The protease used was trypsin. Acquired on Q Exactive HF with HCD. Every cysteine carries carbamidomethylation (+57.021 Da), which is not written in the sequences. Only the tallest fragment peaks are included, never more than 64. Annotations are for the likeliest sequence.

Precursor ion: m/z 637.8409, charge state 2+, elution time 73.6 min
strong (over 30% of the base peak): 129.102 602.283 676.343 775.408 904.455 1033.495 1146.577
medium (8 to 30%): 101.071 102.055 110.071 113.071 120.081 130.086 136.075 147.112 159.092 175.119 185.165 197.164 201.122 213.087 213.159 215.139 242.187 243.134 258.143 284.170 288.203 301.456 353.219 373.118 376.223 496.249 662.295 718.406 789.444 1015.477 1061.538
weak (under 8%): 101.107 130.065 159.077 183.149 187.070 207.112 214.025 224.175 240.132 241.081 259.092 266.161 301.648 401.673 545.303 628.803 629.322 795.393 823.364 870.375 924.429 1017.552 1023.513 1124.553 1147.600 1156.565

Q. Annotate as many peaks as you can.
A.
y8	1033.495
y9	1146.577
y7	904.455
y5	676.343
y6	775.408
y1	175.119
y2	288.203
imm. Q	101.071
b2	242.187
y8-H2O	1015.477
imm. E	102.055
b3-H2O	353.219
a1	101.107
y4	545.303
b2-H2O	224.175
prec-NH3++	629.322

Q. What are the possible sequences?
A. KLEEVMQELR 99%

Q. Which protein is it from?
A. Coronin (A0A8D1S4H1), residues 482 to 491 (other genes whose proteins hold it: 3).

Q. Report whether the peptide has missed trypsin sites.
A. 1, C-terminal to K1.

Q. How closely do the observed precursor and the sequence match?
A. Calc. m/z 637.8423, error -2.2 ppm.

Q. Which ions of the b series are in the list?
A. b2.